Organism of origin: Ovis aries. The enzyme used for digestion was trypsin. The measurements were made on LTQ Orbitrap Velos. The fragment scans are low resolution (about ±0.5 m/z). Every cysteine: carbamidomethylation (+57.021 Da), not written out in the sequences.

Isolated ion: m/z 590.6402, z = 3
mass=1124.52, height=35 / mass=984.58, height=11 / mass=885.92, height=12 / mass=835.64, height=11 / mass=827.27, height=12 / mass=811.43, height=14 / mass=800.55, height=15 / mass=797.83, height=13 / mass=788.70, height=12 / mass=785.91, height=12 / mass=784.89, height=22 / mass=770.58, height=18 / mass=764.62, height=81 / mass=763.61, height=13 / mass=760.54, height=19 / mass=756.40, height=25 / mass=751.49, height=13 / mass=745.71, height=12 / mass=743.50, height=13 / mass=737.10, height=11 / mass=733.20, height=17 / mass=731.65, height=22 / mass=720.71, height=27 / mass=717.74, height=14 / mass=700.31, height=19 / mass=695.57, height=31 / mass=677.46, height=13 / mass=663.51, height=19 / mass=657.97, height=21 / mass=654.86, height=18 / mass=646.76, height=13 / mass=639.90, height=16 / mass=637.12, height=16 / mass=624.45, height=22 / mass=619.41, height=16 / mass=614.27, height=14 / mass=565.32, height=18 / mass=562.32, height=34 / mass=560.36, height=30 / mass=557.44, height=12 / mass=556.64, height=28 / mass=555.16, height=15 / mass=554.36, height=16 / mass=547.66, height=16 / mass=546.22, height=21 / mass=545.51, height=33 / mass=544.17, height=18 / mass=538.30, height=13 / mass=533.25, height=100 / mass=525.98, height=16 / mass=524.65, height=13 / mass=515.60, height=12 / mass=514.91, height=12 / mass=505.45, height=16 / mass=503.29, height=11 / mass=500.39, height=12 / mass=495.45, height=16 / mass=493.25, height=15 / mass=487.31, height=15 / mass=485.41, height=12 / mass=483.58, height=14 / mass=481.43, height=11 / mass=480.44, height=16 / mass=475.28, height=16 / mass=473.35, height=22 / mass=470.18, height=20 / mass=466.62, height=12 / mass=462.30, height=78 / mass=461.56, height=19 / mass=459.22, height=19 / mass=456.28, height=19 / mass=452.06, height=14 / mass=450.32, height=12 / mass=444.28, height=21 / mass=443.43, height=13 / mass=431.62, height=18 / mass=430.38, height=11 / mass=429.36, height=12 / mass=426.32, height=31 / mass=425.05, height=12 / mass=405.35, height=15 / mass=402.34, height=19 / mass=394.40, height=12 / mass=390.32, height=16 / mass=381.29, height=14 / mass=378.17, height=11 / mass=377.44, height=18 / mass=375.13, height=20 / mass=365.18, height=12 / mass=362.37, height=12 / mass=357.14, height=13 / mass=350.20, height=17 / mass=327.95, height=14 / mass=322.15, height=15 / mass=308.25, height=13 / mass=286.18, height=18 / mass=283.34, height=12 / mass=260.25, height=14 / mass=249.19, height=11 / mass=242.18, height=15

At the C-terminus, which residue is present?
That is arginine (R).

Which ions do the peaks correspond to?
375.13 (y3 +TVR), 462.30 (y4 +S), 533.25 (y5 +A), 760.54 (y8 +GGL), 538.30 (y11++ +DAE), 657.97 (y14++ +PAA), 800.55 (y17++ +DLG), 286.18 (b3 +VAD), 456.28 (b5 +LG), 624.45 (b7 +PA), 695.57 (b8 +A), 1124.52 (b13), 619.41 (b14++ +L), 654.86 (b15++ +A)

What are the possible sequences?
1. VADLGPAADAEGGLASTVR (99%)

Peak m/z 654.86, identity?
Peak m/z 654.86 -> b15++: the first 15 residues (VADLGPAADAEGGLA), charge 2+.

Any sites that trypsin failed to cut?
Missed sites: 0.

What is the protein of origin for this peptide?
Cytoskeleton-associated protein 4 (JEQ12_014754, A0A836AKH0), residues 449 to 467 (not unique: other genes encoding it, 1).